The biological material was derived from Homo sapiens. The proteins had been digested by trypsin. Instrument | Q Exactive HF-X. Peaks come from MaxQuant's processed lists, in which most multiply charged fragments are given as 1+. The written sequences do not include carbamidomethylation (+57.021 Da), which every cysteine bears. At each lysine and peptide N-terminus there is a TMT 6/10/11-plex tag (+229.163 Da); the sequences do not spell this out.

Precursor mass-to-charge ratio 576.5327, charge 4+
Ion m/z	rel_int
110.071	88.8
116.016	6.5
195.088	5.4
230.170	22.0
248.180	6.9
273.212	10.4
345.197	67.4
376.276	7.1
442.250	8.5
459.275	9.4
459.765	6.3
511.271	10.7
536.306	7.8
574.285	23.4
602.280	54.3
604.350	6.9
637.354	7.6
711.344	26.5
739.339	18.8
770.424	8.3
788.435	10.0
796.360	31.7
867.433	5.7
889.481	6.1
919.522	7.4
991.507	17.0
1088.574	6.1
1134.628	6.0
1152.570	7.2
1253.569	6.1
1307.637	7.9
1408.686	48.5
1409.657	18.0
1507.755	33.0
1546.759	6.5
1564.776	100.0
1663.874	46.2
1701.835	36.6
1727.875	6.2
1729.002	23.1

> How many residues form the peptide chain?
15 residues in total.

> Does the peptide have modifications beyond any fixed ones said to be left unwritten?
None to report.

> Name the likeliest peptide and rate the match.
DPCHGVTCRPQETCK
How sure: 99%

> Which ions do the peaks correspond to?
110.071 Imm-H, 195.088 int(HG), 230.170 intact tag, 345.197 b1, 376.276 y1, 442.250 b2, 536.306 y2, 574.285 a3, 602.280 b3, 637.354 y3, 711.344 a4, 739.339 b4, 796.360 b5, 991.507 y6, 1307.637 y8, 1408.686 y9, 1409.657 b10, 1507.755 y10, 1546.759 y11-H2O, 1564.776 y11, 1701.835 y12

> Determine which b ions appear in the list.
b1, b2, b3, b4, b5 and b10.

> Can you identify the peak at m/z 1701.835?
The peak at m/z 1701.835 belongs to y12, i.e. the last 12 residues (HGVTCRPQETCK), charge 1+.